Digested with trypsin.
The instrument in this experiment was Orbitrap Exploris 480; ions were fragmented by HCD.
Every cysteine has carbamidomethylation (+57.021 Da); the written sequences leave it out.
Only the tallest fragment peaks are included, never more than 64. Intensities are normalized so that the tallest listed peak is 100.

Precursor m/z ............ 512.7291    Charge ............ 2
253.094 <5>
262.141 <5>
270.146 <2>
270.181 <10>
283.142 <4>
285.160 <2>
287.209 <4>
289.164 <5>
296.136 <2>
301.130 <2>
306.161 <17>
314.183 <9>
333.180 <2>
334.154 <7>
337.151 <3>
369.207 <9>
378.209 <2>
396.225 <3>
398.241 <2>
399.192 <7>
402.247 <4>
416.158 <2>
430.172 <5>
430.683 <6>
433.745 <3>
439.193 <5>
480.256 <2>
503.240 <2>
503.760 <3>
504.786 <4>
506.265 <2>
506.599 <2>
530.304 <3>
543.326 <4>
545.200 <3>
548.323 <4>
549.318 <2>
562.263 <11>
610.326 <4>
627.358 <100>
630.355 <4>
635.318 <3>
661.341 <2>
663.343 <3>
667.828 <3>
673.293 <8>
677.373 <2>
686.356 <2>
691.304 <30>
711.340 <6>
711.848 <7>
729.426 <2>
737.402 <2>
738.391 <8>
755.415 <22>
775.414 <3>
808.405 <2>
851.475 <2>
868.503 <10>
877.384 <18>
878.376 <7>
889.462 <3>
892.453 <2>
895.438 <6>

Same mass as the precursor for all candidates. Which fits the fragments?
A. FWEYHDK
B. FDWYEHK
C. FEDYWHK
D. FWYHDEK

FWEYHDK, labeled A. Matched b and y ions by option: 7 for A, 2 for B, 2 for C and 4 for D.

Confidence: confident, 99%
Fragment annotation: 262.14 y2, 399.19 y3, 562.26 y4, 691.30 y5, 877.38 y6, 439.19 y6^2+, 334.15 b2, 673.29 y5-H2O, 337.15 y5-H2O^2+, 430.68 y6-NH3^2+, 306.16 a2, 416.16 int. YHD, 430.17 int. EYH, 545.20 int. EYHD
Likely interfering peptide: GVIQPQINR, charge 2, m/z 512.80; its peaks: 270.18 b3, 289.16 y2, 398.24 b4, 402.25 y3, 530.30 y4, 627.36 y5, 755.42 y6, 868.50 y7